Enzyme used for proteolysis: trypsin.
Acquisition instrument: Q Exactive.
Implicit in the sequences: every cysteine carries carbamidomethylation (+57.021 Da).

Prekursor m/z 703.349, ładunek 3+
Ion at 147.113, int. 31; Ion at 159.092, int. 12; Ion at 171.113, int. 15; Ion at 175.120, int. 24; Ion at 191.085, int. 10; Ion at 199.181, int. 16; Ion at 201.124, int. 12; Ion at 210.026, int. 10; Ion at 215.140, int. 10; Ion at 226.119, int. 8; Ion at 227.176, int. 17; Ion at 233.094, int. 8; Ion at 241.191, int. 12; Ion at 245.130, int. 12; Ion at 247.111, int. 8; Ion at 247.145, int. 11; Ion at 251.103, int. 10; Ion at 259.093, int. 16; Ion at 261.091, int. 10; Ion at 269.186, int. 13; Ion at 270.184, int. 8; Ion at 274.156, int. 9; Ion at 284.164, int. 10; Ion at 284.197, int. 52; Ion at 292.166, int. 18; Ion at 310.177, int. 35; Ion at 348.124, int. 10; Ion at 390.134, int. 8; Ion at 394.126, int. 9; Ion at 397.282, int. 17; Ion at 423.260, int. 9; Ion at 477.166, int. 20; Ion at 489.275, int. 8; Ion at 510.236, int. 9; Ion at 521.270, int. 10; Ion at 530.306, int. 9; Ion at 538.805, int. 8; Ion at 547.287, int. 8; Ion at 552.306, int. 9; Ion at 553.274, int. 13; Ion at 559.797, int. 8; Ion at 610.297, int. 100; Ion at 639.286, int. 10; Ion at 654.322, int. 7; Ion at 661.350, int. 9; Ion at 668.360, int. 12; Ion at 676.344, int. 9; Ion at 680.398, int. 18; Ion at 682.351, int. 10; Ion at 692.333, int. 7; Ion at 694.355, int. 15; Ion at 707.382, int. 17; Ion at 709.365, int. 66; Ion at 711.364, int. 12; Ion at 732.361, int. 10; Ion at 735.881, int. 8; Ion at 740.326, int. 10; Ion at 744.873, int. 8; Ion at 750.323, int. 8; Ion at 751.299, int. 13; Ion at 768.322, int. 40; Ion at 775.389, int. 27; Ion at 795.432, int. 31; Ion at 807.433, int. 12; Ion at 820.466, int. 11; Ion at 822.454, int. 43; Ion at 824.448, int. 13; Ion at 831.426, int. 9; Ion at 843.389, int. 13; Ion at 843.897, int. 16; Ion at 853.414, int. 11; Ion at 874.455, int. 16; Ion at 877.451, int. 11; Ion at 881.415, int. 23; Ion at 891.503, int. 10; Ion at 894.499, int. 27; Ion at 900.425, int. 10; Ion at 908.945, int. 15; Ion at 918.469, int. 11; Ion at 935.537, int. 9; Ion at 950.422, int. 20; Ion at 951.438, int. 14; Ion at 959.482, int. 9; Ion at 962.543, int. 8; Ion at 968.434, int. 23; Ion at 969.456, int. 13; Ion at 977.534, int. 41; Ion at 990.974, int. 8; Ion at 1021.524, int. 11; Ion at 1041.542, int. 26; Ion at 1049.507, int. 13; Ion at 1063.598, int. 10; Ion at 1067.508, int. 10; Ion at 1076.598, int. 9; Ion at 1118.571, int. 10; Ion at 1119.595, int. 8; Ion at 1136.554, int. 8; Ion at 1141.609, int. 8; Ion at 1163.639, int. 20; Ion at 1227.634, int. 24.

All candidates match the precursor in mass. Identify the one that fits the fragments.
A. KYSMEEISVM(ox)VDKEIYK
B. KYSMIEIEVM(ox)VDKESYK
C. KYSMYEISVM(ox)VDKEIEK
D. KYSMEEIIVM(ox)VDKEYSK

Option A. Number of matched b and y ions: 19 for A, 6 for B, 4 for C and 9 for D.

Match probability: 99%
Fragment assignments:
- 977.534: y8-CH4SO
- 768.322: b6
- 310.177: y2
- 795.432: y6
- 147.113: y1
- 894.499: y7
- 1041.542: y8
- 1227.634: y10
- 881.415: b7
- 968.434: b8
- 950.422: b8-H2O
- 477.166: int(SMEE)
- 1163.639: y10-CH4SO
- 292.166: b2
- 680.398: y5
- 843.897: b14++ isotope
- 908.945: y15++
- 843.389: b14++
- 1049.507: b9-H2O
- 751.299: b6-NH3
- 877.451: y7-NH3
- 853.414: a7
- 1067.508: b9
- 740.326: a6
- 348.124: int(SME)
- 639.286: b5
- 900.425: y15-NH3++
- 521.270: y8++
- 274.156: b2-H2O
- 423.260: y3
- 552.306: y4
- 510.236: b4
- 1076.598: y9-CH4SO
- 247.111: b4-NH3++
- 750.323: b6-H2O
- 390.134: int(MEE)